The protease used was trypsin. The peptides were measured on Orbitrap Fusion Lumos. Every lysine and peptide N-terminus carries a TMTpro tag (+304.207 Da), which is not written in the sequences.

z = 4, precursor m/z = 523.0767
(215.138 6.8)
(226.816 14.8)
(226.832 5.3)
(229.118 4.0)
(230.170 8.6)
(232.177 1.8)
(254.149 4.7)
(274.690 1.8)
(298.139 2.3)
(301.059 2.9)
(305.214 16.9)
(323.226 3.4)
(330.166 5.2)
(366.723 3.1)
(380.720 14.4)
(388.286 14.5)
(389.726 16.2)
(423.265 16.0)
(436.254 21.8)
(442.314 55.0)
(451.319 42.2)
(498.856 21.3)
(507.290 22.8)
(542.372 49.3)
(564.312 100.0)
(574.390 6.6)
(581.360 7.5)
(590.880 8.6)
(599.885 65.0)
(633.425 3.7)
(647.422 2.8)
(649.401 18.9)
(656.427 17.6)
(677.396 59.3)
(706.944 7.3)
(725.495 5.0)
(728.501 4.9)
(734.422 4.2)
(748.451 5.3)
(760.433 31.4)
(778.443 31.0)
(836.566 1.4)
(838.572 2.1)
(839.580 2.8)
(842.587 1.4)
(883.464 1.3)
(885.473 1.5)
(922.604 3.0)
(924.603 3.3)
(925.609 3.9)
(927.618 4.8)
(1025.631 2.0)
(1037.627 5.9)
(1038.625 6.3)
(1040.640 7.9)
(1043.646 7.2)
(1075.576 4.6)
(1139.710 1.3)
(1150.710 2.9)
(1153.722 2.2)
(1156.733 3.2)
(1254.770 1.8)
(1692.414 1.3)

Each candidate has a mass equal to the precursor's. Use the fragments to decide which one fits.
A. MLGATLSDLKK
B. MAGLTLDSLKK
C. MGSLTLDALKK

MAGLTLDSLKK (B). Matched b and y ions stand at 9 for A, 12 for B and 4 for C.

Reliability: 99%
Explained peaks:
451.32,y1
442.31,y2++
498.86,y3++
542.37,y4++
599.89,y5++
656.43,y6++
706.94,y7++
436.25,b1
507.29,b2
564.31,b3
677.40,b4
778.44,b5
590.88,y5-H2O++
647.42,y6-H2O++
760.43,b5-H2O
1075.58,b8-H2O
649.40,a4
215.14,internal-LT
229.12,internal-LD
330.17,internal-TLD
633.43,internal-SLK
748.45,internal-DSLK
305.21,whole tag